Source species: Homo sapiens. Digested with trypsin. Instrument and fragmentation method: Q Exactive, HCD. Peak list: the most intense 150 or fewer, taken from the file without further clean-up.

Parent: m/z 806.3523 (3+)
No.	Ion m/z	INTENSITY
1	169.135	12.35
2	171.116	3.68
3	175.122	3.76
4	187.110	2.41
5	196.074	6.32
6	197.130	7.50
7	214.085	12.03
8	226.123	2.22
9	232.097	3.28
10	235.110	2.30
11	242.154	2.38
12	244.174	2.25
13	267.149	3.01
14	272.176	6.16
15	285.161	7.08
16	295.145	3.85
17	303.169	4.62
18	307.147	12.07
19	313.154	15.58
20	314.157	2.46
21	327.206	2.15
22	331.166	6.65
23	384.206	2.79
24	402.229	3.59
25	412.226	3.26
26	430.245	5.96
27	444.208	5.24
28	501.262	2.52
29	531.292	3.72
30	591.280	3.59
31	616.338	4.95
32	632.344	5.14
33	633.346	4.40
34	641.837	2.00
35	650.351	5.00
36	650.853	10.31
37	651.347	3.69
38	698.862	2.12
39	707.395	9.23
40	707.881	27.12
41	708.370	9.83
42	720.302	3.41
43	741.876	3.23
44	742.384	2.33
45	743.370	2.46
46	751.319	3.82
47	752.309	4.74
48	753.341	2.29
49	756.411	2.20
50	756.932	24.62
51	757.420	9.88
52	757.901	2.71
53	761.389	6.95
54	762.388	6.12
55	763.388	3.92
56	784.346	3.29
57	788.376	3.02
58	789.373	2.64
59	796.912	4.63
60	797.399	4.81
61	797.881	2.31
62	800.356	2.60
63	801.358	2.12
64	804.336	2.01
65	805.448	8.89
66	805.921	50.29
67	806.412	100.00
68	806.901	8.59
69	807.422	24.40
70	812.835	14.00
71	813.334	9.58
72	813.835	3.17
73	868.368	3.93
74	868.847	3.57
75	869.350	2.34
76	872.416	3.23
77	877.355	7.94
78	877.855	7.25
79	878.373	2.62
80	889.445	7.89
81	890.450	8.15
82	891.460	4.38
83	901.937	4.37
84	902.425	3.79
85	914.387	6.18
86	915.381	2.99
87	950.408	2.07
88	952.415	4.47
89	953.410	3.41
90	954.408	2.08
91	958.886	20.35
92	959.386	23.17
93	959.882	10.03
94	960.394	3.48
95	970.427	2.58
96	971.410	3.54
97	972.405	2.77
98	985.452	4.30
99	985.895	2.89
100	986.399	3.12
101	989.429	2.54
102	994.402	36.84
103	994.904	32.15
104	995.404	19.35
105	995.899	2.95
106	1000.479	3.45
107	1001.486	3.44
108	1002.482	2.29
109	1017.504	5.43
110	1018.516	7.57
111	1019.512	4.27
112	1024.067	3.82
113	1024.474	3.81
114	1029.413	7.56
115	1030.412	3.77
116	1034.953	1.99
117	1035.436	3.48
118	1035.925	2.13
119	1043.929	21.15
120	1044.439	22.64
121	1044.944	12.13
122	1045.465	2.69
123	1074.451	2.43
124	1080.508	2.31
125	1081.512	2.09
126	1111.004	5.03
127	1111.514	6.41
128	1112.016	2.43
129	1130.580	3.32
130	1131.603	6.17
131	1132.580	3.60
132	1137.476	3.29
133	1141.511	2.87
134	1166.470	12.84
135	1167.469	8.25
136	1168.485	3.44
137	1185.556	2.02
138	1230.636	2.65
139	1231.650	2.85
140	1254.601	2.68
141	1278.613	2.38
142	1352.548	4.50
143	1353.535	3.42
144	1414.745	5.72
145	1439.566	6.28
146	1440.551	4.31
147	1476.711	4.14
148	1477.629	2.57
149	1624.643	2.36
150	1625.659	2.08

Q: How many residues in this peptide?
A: Peptide length = 20 residues.

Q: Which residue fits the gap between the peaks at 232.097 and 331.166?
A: The two peaks differ by 99.069; this matches valine (V), residue mass 99.068.

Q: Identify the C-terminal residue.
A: K (lysine).

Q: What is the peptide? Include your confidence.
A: {"GSSVVAYEGQSWHDYC[Carbamidomethyl]FHC[Carbamidomethyl]K": "almost certain, 99%"}

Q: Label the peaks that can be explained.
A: 214.085 (b3-H2O) | 232.097 (b3) | 303.169 (a4) | 307.147 (y2) | 313.154 (b4-H2O) | 314.157 (b4-H2O M+1) | 331.166 (b4) | 412.226 (b5-H2O) | 444.208 (y3) | 501.262 (b6) | 591.280 (y4) | 720.302 (y10(2+)) | 751.319 (y5) | 800.356 (prec-H2O(3+)) | 804.336 (y12-NH3(2+)) | 812.835 (y12(2+)) | 813.334 (y12(2+) M+1) | 813.835 (y12(2+) M+2) | 868.847 (y13-NH3(2+)) | 869.350 (y13-NH3(2+) M+1) | 877.355 (y13(2+)) | 877.855 (y13(2+) M+1) | 914.387 (y6) | 958.886 (y14(2+)) | 959.386 (y14(2+) M+1) | 959.882 (y14(2+) M+2) | 985.895 (y15-NH3(2+)) | 986.399 (y15-NH3(2+) M+1) | 994.402 (y15(2+)) | 994.904 (y15(2+) M+1) | 995.404 (y15(2+) M+2) | 995.899 (y15(2+) M+3) | 1029.413 (y7) | 1030.412 (y7 M+1) | 1034.953 (y16-H2O(2+)) | 1035.436 (y16-NH3(2+)) | 1043.929 (y16(2+)) | 1044.439 (y16(2+) M+1) | 1044.944 (y16(2+) M+2) | 1166.470 (y8) | 1167.469 (y8 M+1) | 1352.548 (y9) | 1439.566 (y10) | 1624.643 (y12) | 1625.659 (y12 M+1)